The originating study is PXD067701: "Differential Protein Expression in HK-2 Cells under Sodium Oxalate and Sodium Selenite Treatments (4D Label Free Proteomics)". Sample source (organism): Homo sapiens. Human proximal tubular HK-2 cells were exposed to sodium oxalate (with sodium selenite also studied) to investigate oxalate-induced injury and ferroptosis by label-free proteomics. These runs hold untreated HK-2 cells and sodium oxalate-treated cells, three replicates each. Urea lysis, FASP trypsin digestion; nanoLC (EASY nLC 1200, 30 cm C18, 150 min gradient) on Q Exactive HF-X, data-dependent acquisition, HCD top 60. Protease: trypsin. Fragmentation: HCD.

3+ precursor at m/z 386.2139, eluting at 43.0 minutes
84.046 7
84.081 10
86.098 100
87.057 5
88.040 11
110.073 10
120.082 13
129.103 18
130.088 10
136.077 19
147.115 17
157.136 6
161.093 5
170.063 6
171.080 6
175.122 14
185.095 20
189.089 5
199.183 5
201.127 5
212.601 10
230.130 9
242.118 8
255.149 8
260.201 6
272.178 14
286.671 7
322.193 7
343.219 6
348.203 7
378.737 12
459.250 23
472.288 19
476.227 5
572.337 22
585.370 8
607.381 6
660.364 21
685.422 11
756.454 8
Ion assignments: 175.122 (y1 +R), 322.193 (y2 +F), 459.250 (y3 +H), 230.130 (y3^2), 572.337 (y4 +L), 286.671 (y4^2), 685.422 (y5 +I), 343.219 (y5^2), 756.454 (y6 +A), 378.737 (y6^2), 88.040 (a1), 185.095 (a2), 161.093 (internal ST-CO), 171.080 (internal ST-H2O), 189.089 (internal ST), 86.098 (immonium L/I), 110.073 (immonium H), 120.082 (immonium F)
Top hit: DPSTAILHFR - 99%
Modifications: none
Formula: C52H81N15O15
Calculated mass: 1155.6037 Da
Precursor mass error: +14.0 ppm
Share of listed intensity explained: 57%
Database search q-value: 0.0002
Precursor neutral mass: 1155.620 Da
Peptide ends: one end was not made by the enzyme
Residues whose order the peaks leave open: D1-T4